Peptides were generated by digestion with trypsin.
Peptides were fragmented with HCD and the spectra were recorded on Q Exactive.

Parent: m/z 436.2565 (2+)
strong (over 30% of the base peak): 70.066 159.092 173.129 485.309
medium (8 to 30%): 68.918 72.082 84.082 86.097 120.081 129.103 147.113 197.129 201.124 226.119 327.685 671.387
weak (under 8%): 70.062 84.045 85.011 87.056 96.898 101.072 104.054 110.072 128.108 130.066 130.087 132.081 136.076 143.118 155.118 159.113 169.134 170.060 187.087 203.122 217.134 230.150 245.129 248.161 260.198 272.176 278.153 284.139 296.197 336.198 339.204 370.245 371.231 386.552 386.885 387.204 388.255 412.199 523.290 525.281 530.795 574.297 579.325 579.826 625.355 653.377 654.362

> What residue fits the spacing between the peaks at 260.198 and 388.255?
Gap 128.057: glutamine (Q), residue mass 128.059.

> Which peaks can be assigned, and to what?
imm. P at 70.07 | imm. Q-NH3 at 84.05 | imm. K-NH3 at 84.08 | imm. L/I at 86.10 | imm. Q at 101.07 | y1-H2O+ at 129.10 | y1-NH3+ at 130.09 | y1+ at 147.11 | imm. W at 159.09 | a2+ at 173.13 | b2+ at 201.12 | internal PQ at 226.12 | y2+ at 260.20 | internal WP at 284.14 | y5-NH3++ at 327.69 | y5++ at 336.20 | internal PQI at 339.20 | y3-H2O+ at 370.25 | y3-NH3+ at 371.23 | b3+ at 387.20 | y3+ at 388.26 | internal WPQ at 412.20 | y4+ at 485.31 | internal LWPQ at 525.28 | y5-NH3+ at 654.36 | y5+ at 671.39

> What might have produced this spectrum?
#1 SLWPQIK (confidence 99%)